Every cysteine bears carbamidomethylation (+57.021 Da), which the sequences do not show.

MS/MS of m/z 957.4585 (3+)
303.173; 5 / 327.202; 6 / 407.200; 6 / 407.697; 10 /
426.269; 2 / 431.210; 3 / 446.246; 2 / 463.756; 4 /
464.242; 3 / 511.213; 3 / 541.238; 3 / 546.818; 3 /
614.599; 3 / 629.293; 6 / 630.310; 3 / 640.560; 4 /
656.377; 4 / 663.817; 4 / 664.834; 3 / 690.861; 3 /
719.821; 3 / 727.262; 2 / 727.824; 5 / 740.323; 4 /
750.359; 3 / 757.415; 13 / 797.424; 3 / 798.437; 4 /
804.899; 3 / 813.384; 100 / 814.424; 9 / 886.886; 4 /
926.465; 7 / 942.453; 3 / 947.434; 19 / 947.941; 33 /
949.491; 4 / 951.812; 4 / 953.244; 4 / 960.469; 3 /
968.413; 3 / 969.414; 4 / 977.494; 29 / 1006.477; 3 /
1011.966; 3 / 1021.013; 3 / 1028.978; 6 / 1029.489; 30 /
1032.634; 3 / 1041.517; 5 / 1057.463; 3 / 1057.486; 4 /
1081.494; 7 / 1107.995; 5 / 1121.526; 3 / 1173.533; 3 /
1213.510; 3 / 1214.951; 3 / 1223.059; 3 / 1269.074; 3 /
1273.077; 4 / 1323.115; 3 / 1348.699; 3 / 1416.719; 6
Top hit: NIVVTETGYPN(+0.98)GGIQNGNNIPSPDNQR selected as M+1 0.40; alternatively NIVVTETGYPNGGIQN(+0.98)GNNIPSPDNQR selected as M+1 0.35; alternatively NIVVTETGYPNGGIQNGNN(+0.98)IPSPDNQR selected as M+1 0.05
From protein: Glucan endo-1,3-beta-D-glucosidase (DAPK24_024300, A0AAV5R3K2); Position in protein: 626-652; Organism: Pichia kluyveri
Fragment ions, taking the likeliest candidate:
813.384	y7
977.494	b9
757.415	b7
814.424	b8
926.465	y8
629.293	y5
407.200	y7^2
327.202	b3
1416.719	b14
303.173	y2
511.213	int(PSPDN)
960.469	b9-NH3
426.269	b4

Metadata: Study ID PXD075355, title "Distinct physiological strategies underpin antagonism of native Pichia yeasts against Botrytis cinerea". Species listed for the study: Pichia kudriavzevii and Pichia kluyveri. The sample: material: cells from culture; treatment: mono-culture. Proteins were subjected to digestion with trypsin. Recorded on timsTOF Pro.